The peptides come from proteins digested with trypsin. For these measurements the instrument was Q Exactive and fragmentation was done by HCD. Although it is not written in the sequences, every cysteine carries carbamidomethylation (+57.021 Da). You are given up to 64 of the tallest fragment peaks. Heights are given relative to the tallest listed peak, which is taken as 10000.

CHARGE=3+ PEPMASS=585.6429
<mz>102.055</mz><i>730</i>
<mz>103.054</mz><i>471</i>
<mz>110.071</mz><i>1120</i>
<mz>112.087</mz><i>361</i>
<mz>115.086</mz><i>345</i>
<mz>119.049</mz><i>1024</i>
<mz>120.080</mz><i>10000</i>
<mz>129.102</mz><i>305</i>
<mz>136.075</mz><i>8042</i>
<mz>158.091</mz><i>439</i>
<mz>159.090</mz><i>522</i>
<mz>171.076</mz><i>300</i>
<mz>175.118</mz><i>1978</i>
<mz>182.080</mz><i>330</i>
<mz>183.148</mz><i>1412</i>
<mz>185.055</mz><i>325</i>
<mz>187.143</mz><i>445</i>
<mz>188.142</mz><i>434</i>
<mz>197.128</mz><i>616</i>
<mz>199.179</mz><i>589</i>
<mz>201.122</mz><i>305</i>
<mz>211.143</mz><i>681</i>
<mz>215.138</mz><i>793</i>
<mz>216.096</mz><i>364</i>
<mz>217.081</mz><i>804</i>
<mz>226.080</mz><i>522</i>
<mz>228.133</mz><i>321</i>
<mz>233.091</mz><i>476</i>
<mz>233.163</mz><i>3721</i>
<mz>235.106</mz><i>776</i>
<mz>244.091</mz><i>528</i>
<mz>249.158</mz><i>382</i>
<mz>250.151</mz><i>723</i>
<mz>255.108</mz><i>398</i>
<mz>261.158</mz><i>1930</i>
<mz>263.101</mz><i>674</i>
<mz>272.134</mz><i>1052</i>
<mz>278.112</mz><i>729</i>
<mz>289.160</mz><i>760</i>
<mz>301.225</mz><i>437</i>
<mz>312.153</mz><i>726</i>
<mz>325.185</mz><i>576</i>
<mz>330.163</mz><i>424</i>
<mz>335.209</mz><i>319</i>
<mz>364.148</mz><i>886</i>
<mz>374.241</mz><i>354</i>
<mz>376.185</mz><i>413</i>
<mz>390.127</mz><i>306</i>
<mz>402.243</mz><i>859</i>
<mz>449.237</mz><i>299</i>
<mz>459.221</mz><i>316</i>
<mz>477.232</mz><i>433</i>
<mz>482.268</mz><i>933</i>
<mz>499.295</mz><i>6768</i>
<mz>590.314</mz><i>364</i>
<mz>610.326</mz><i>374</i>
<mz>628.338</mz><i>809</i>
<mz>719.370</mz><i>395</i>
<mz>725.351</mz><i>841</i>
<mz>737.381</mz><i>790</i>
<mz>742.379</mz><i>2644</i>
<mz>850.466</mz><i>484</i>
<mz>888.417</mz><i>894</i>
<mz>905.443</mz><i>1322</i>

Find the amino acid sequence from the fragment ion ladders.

The 3+ precursor at m/z 585.6429 corresponds to a neutral mass of 1753.907 Da.

y-ion ladder, read starting at the C-terminus, from H2O plus a proton (19.018):
y1 175.118: +156.100 = R
y2 289.160: +114.042 = N
y3 402.243: +113.083 = L/I
y4 499.295: +97.052 = P
y5 628.338: +129.043 = E
y6 742.379: +114.041 = N
y7 905.443: +163.064 = Y
Delta (MH+ - last y): 849.47 = residues left unassigned

The b-ion series, read from the N-terminus, with a start of 1.007 (one proton):
b2 261.158: +260.151 = tentatively F + L/I, order unknown
b3 374.241: +113.083 = L/I
b5 590.314: +216.073 = tentatively D + T, or E + S, order unknown
b6 737.381: +147.067 = F
b7 850.466: +113.085 = L/I

Partial sequence: [260.151 Da]L[216.073 Da]FLYNEPLNR. L is written for L/I.

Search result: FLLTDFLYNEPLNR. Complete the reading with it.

Gap 260.151 -> FL (260.152)
Gap 216.073 -> TD (216.075)
Total: 1753.904 Da calculated, 1753.907 Da from the precursor.

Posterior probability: 0.99
Peaks accounted for: 175.118 is y1, 289.160 is y2, 402.243 is y3, 499.295 is y4, 250.151 is y4(2+), 628.338 is y5, 742.379 is y6, 905.443 is y7, 261.158 is b2, 374.241 is b3, 590.314 is b5, 737.381 is b6, 850.466 is b7, 158.091 is y1-NH3, 272.134 is y2-NH3, 482.268 is y4-NH3, 610.326 is y5-H2O, 725.351 is y6-NH3, 888.417 is y7-NH3, 719.370 is b6-H2O, 233.163 is a2, 183.148 is PL-CO internal, 187.143 is LT-CO internal, 197.128 is LT-H2O internal, 211.143 is PL internal, 215.138 is LT internal, 216.096 is NE-CO internal, 217.081 is TD internal, 226.080 is NE-H2O internal, 228.133 is LN internal, 235.106 is DF-CO internal, 244.091 is NE internal, 263.101 is DF internal, 278.112 is YN internal, 312.153 is LTD-H2O internal, 325.185 is PLN internal, 330.163 is LTD internal, 364.148 is TDF internal, 376.185 is DFL internal, 477.232 is LTDF internal, 102.055 is imm E, 112.087 is imm R-NH3, 120.080 is imm F, 136.075 is imm Y